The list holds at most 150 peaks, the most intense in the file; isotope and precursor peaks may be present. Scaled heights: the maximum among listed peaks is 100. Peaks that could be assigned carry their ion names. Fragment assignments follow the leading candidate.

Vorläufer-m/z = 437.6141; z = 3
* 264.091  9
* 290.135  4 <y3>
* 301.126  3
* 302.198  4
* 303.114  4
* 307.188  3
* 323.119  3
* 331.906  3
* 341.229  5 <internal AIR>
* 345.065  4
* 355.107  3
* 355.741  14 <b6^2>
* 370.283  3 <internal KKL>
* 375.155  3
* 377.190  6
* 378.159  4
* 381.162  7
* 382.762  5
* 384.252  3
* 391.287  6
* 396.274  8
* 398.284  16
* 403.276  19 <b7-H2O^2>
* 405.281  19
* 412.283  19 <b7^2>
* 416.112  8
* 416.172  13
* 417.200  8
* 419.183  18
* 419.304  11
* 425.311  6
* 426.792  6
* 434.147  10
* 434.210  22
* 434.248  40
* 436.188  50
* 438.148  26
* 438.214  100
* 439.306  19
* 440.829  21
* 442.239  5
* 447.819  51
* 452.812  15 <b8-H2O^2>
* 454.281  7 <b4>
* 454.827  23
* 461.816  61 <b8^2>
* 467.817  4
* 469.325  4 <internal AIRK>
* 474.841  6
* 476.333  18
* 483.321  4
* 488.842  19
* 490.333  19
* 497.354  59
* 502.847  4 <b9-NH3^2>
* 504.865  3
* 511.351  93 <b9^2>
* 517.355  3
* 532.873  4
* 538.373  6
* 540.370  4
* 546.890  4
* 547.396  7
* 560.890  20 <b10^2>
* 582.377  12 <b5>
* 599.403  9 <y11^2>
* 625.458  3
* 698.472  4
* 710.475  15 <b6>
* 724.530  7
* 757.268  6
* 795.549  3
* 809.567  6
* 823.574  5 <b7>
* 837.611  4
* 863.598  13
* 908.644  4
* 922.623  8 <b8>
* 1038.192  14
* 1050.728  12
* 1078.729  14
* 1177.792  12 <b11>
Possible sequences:
  [Acetyl]-AAIRKKLVVVGD (0.99)
Formula: C59H107N17O16
Theoretical neutral mass: 1309.8082 Da
Intensity explained: 29%
Backbone bonds with an ion: 9 of 11
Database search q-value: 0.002
From protein: Rho-related GTP-binding protein RhoB (Cadr_000017851, A0A5N4D6M0)
Order taken from the database: A2-R4

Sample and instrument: Organism of origin: Camelus dromedarius. Seasonal peptidomics of the dromedary camel supraoptic nucleus, part of a study linking hypothalamo-neurohypophyseal system adaptation to summer dehydration. Tissue extracts from summer (n=3) and winter (n=4) animals were pooled by season, fractionated by HPLC, and peptide-containing fractions were characterized by LC-MS/MS for qualitative comparison. Conditions of this sample: run type: fraction series; material: supraoptic nucleus; setting: summer; extract: aqueous 2,5-dihydroxybenzoic acid extract, C18 HPLC fraction. The peptides were not produced by a protease digestion step. For these measurements the instrument was impact HD.